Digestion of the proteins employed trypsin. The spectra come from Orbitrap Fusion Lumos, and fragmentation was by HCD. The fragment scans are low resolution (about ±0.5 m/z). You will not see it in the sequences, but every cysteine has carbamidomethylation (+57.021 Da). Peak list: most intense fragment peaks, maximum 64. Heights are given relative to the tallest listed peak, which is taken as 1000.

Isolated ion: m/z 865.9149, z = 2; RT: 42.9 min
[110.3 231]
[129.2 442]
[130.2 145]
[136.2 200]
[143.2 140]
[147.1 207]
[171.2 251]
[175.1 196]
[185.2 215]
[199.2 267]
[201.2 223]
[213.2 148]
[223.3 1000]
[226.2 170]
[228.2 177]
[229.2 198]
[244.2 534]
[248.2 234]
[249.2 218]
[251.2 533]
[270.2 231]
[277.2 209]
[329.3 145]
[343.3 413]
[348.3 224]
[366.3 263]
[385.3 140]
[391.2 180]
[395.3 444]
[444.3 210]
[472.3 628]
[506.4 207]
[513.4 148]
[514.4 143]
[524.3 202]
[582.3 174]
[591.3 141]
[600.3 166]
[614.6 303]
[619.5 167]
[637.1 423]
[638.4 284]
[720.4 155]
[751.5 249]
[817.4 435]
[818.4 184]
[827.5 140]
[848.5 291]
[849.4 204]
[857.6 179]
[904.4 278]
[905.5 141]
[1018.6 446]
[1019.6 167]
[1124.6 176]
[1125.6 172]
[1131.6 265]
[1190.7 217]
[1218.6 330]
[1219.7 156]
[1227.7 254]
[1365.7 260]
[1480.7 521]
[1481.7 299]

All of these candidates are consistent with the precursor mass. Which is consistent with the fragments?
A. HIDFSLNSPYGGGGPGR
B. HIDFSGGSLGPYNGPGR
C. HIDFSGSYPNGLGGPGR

The answer is A, HIDFSLNSPYGGGGPGR. Matched b and y ion counts: 16 for A, 11 for B and 10 for C.

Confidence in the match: firm, 99%
Assigned peaks:
175.1: y1 +R
329.3: y3 +PG
720.4: y8
817.4: y9 +P
904.4: y10 +S
1018.6: y11 +N
1131.6: y12 +L
1218.6: y13 +S
1365.7: y14 +F
1480.7: y15 +D
251.2: b2 +HI
366.3: b3 +D
513.4: b4 +F
600.3: b5 +S
827.5: b7 +LN
506.4: b9²⁺ +SP
348.3: b3-H2O
582.3: b5-H2O
223.3: a2
136.2: immonium Y
818.4: y9+i
905.5: y10+i
1019.6: y11+i
1219.7: y13+i